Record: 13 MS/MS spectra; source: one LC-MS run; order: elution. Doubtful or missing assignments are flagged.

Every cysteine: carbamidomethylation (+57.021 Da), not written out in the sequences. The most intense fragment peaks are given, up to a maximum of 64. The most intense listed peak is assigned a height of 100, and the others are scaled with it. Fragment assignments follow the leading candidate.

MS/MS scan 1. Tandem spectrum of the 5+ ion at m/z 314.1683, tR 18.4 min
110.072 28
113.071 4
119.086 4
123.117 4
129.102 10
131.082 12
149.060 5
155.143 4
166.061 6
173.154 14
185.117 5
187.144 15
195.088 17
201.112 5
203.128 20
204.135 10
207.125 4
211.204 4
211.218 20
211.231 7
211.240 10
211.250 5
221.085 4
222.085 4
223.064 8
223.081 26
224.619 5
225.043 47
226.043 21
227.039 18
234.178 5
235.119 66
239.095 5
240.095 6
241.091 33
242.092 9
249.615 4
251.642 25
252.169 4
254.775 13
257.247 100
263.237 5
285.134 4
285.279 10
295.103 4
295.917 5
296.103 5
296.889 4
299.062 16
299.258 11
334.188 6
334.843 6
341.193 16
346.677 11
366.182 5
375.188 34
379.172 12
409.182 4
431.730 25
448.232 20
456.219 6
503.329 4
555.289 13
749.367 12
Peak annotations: nothing assigned
Rank 1: unidentified
Neutral mass: 1565.805 Da

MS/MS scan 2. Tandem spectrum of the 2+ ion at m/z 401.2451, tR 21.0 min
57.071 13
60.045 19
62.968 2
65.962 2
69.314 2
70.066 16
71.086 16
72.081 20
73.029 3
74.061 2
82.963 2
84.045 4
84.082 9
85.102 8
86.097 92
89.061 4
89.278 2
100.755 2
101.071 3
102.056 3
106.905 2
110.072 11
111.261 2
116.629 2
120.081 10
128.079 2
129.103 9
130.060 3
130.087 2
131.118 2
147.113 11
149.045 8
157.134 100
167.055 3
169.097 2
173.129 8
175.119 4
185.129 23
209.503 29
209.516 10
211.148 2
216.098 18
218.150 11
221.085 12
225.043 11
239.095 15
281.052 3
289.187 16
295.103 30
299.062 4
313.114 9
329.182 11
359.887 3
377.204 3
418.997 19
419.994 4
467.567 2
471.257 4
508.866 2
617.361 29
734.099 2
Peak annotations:
147.113	y1 +K
218.150	y2 +A
289.187	y3 +A
617.361	y6 +SQI
185.129	b2 +AL
129.103	y1-H2O
130.087	y1-NH3
157.134	a2
216.098	SQ internal
329.182	LSQ internal
60.045	imm S
84.045	imm Q-NH3
84.082	imm K-NH3
86.097	imm L/I
101.071	imm Q
Rank 1: ALSQIAAK
Est. probability: 25%
Neutral mass: 800.476 Da

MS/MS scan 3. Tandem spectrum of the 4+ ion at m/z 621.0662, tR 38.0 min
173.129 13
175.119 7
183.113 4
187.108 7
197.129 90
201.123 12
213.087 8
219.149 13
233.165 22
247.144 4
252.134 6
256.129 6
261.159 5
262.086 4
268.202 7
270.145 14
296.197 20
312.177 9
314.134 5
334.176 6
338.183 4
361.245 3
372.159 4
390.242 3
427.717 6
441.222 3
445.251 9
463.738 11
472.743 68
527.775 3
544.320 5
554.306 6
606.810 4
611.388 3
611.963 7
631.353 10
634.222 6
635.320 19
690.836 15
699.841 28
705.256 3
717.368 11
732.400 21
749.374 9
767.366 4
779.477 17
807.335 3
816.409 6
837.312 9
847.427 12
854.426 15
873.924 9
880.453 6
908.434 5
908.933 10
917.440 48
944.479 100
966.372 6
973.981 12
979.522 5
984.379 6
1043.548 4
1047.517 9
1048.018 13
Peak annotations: nothing assigned
Rank 1: unidentified
Neutral mass: 2480.236 Da

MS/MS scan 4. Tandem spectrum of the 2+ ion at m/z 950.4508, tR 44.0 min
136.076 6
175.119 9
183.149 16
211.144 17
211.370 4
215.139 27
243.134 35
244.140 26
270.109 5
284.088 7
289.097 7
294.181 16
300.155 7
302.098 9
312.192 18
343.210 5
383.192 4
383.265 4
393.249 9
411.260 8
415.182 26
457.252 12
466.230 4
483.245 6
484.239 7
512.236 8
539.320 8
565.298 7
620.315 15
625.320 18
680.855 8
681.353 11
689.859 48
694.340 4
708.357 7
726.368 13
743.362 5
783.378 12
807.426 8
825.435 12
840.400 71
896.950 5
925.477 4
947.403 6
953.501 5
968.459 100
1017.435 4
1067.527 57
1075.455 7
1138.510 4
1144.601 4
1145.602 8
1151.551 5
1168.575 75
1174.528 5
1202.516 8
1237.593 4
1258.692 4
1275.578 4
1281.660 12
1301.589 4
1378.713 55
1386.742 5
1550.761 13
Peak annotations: nothing assigned
Rank 1: unassigned
Neutral mass: 1898.887 Da

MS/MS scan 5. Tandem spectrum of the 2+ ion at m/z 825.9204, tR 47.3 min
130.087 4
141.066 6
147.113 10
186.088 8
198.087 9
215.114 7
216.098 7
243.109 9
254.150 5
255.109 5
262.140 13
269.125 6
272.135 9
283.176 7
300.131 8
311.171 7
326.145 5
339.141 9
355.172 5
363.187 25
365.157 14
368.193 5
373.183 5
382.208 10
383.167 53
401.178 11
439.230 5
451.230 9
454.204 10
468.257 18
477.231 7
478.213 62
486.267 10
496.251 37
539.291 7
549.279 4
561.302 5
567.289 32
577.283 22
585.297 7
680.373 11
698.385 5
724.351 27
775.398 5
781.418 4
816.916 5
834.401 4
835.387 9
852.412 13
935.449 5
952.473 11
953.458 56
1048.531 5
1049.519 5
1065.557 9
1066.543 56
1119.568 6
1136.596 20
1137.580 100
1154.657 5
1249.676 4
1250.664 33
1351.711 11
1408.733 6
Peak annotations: nothing assigned
Rank 1: unidentified
Neutral mass: 1649.826 Da
Seems to contain ions of: GGAGGTIALTQFVNTDK (2+), giving y1 147.113, b3 186.088, b4 243.109, y2 262.140, b5 300.131, y3 363.187, b6 401.178, y4 477.231, b8 585.297, b9 698.385, y8 952.473, y9 1065.557, y10 1136.596, y11 1249.676

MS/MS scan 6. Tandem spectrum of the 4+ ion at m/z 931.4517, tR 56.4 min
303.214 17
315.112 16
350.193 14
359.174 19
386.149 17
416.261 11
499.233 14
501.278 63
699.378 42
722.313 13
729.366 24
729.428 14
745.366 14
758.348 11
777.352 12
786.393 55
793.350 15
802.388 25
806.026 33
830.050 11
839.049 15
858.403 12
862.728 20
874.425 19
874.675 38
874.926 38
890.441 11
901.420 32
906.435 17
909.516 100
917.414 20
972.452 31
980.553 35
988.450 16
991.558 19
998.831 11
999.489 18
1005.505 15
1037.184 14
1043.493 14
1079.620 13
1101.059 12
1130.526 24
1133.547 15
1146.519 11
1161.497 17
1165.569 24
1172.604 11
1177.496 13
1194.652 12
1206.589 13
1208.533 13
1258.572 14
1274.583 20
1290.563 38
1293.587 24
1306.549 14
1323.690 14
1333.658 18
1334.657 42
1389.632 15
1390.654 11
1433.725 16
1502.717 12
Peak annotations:
416.261	y4
699.378	y7 +PAD
350.193	y7++
909.516	y9 +PL
980.553	y10 +A
1079.620	y11 +V
1194.652	y12 +D
1323.690	y13 +E
1101.059	y22++
999.489	y29+++
1037.184	y30+++ +L
1165.569	y34+++
874.425	y34++++
315.112	PGC internal
386.149	PGCA internal
499.233	PGCAL internal
874.675	y34++++ isotope
874.926	y34++++ 2nd isotope
Rank 1: EVPGCALASDQAWHAADLAIDHAEDVAPLPADAVAR
Est. probability: 90%
Molecular formula: C161H248N46O54S
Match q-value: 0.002
Neutral mass: 3721.778 Da

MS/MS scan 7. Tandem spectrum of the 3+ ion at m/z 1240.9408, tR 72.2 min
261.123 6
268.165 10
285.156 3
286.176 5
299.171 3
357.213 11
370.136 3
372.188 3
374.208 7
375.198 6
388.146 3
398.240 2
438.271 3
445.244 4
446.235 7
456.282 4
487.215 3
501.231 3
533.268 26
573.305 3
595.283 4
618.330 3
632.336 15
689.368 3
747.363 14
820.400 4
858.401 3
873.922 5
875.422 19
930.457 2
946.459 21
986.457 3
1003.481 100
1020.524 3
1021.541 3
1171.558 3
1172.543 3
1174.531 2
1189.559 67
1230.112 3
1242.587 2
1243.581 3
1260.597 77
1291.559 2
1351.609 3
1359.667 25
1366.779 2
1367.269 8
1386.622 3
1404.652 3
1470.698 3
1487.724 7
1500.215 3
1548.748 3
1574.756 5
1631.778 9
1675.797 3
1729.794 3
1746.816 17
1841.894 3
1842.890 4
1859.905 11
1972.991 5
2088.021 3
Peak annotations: nothing assigned
Rank 1: unknown
Neutral mass: 3719.801 Da

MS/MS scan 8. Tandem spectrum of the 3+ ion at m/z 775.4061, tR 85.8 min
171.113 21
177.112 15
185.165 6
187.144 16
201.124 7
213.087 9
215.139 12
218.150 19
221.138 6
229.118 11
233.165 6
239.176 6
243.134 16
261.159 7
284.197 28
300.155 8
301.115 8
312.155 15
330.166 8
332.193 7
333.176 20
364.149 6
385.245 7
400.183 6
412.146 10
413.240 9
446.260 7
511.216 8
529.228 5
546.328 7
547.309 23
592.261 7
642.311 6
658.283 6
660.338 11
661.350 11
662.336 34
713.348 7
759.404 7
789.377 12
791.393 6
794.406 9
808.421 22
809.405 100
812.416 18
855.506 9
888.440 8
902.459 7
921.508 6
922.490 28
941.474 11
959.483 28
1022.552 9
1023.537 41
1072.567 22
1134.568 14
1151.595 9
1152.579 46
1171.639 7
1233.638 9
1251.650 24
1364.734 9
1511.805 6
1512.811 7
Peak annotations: nothing assigned
Rank 1: no confident match
Neutral mass: 2323.196 Da
Seems to contain ions of: GLLEGGADVFLVETIFDTLNAK (3+), giving b2 171.113, y2 218.150, b3 284.197, y3 332.193, b4 413.240, y5 546.328, y6 661.350, b8 713.348, y7 808.421, b9 812.416, y8 921.508, b10 959.483, y9 1022.552, b11 1072.567, y10 1151.595, b12 1171.639

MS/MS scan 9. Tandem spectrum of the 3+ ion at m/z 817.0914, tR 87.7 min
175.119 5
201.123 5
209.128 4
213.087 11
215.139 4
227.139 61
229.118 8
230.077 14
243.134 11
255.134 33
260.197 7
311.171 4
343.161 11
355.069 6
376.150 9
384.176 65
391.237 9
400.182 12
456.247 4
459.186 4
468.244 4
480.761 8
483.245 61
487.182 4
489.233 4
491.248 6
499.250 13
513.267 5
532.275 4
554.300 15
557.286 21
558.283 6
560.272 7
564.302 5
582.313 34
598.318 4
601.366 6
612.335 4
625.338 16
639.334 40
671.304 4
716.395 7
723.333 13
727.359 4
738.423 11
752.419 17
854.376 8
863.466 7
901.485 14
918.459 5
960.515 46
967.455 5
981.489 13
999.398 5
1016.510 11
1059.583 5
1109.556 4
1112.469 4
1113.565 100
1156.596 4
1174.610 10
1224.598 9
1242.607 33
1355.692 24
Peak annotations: nothing assigned
Rank 1: no peptide assigned
Neutral mass: 2448.252 Da

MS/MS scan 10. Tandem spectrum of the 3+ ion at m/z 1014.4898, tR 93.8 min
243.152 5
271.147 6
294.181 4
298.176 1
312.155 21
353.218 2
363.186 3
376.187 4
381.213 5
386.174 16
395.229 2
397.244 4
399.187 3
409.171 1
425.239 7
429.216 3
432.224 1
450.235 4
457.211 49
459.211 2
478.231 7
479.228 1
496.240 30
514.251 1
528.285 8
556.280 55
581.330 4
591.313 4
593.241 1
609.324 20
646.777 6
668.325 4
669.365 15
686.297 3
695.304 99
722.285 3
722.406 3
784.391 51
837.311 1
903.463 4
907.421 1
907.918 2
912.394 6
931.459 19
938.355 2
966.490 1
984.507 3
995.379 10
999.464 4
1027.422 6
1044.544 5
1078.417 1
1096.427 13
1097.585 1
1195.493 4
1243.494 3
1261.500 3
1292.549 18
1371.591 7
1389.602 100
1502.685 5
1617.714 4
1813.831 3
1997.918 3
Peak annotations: nothing assigned
Rank 1: none found
Neutral mass: 3040.448 Da

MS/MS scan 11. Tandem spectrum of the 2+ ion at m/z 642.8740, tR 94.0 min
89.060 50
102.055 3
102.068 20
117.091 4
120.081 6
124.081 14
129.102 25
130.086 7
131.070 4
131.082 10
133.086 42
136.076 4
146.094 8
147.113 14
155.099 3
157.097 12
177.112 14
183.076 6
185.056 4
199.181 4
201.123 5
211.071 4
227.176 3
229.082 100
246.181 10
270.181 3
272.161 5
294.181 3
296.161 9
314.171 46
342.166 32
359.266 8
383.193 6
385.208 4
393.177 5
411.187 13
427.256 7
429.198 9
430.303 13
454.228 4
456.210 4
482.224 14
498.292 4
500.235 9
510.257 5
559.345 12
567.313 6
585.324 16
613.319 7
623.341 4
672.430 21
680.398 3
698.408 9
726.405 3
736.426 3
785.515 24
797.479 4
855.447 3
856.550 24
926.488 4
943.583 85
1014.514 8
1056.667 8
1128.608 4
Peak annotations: nothing assigned
Rank 1: unassigned
Neutral mass: 1283.733 Da

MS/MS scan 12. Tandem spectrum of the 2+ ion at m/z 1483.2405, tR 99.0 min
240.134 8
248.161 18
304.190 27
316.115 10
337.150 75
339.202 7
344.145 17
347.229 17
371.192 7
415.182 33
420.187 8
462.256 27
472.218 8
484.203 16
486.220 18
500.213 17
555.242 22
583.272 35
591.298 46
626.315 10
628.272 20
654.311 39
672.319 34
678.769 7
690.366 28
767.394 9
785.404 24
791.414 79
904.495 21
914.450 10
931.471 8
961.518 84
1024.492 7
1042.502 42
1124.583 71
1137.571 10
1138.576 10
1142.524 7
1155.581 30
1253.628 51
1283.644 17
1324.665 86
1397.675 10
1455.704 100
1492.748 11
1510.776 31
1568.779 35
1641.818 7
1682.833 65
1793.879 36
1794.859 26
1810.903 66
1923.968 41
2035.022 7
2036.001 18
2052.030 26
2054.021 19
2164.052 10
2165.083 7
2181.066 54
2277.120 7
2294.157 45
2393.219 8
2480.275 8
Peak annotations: nothing assigned
Rank 1: no confident match
Neutral mass: 2964.466 Da

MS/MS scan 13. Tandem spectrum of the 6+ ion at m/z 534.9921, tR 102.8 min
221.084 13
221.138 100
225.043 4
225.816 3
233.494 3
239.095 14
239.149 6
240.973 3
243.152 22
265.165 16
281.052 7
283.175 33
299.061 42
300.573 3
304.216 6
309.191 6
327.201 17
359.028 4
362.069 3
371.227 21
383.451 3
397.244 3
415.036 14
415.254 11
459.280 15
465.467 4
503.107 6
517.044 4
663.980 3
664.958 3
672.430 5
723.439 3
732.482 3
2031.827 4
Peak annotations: nothing assigned
Rank 1: no confident match
Neutral mass: 3203.909 Da

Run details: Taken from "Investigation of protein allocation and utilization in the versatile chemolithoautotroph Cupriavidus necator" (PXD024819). Sample origin: Cupriavidus necator H16. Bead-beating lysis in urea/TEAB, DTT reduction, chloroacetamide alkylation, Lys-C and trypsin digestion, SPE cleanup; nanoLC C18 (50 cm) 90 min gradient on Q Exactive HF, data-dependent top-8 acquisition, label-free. Experimental condition: strain: H16 (DSM 428); genome: GCA_000009285.2; material: whole cells; setting: chemostat steady state; medium: minimal medium, ammonium limitation (fructose carbon source); dilution rate: 0.20 per hour. The proteins were cleaved with trypsin. Fragmentation by HCD; spectra measured on Q Exactive HF.